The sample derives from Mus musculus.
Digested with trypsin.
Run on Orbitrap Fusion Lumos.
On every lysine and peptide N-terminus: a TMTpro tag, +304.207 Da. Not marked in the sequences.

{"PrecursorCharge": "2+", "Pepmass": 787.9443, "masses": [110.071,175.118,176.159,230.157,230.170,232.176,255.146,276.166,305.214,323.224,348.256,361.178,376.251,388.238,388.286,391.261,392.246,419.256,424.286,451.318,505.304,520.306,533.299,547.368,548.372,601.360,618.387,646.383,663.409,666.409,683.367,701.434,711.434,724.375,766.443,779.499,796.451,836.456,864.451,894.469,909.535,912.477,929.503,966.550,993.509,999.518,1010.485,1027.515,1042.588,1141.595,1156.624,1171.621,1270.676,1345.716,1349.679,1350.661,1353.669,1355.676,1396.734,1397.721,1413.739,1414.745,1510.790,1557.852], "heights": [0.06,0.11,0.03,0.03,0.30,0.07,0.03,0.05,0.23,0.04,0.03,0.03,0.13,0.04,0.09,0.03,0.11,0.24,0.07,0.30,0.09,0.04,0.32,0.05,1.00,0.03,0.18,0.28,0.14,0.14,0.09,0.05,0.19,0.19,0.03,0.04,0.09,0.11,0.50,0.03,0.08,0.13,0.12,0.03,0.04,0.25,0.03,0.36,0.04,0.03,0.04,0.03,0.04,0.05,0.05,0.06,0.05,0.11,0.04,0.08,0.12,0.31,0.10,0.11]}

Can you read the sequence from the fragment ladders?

A neutral mass of 1573.874 Da follows from the precursor at m/z 787.9443 with charge 2+.

Reading the y ions from the C-terminus, with water plus a proton (19.018) as the start:
y1 451.318: +432.300 = K(+304.21)
y2 548.372: +97.054 = P
y3 711.434: +163.062 = Y
y? 929.503: +218.069 = a mass that would fit A + M(+15.99), or M + S
y? 1042.588: +113.085 = L/I
y? 1156.624: +114.036 = N
The whole peptide (MH+) lies 418.26 above the last y ion, matching N with the terminal +304.21

Start at 1.007 (a proton) and follow the b series from the N-terminus:
b1 419.256: +418.249 = N with the terminal +304.21
b2 533.299: +114.043 = N
b3 646.383: +113.084 = L/I
b? 864.451: +218.068 = a mass that would fit A + M(+15.99), or M + S
b? 1027.515: +163.064 = Y
Subtracting water and the last b ion from MH+: 529.36 = a mass that would fit K(+304.21) + P

Partial sequence: NNL(218.068 Da)YPK. Any L could be I.

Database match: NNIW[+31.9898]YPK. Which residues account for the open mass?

- W[+31.9898]: calculated 218.069, observed 218.068
The peptide's calculated mass is 1573.875 Da.

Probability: 0.90
Labelled peaks: y1 451.32; y2 548.37; y3 711.43; y4 929.50; y5 1042.59; y6 1156.62; b1 419.26; b2 533.30; b3 646.38; b4 864.45; b5 1027.52; y4-17 912.48; b5-17 1010.49; a1 391.26; a2 505.30; a3 618.39; a4 836.46; a5 999.52; tag ion 305.21